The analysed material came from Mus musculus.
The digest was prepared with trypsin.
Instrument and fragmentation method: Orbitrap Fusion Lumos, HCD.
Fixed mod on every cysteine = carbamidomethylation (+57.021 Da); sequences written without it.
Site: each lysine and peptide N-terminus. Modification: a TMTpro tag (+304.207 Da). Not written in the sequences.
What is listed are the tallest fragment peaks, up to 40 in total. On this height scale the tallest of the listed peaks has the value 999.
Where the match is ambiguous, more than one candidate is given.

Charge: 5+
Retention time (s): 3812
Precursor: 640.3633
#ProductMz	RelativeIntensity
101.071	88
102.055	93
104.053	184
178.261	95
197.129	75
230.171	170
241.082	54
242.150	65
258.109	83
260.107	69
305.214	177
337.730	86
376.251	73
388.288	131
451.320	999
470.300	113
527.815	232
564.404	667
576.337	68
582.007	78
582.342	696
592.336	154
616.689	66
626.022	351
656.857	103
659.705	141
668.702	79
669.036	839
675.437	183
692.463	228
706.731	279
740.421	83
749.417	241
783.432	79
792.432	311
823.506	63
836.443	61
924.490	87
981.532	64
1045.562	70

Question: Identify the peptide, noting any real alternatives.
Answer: AMKDEEKMELQEMQLK (prob. 0.99)

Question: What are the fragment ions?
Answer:
| m/z | ion |
|---|---|
| 101.07 | imm(Q) |
| 102.06 | imm(E) |
| 104.05 | imm(M) |
| 242.15 | int LQ |
| 258.11 | int QE |
| 260.11 | int MQ |
| 305.21 | whole tag |
| 376.25 | b1 |
| 451.32 | y1 |
| 470.30 | b3++ |
| 527.82 | b4++ |
| 564.40 | y2 |
| 582.34 | b7+++ |
| 592.34 | b5++ |
| 626.02 | b8+++ |
| 656.86 | b6++ |
| 669.04 | b9+++ |
| 675.44 | y3-NH3 |
| 692.46 | y3 |
| 706.73 | b10+++ |
| 749.42 | b11+++ |
| 792.43 | b12+++ |
| 823.51 | y4 |

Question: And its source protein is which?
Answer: Tropomyosin beta chain (Tpm2, P58774), residues 134 to 149.

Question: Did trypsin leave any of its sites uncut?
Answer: Yes, 2; the enzyme did not cut after K3 and K7.

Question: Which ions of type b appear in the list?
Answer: b1, b3, b4, b5, b6, b7, b8, b9, b10, b11 and b12.

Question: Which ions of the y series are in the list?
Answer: y1, y2, y3 and y4.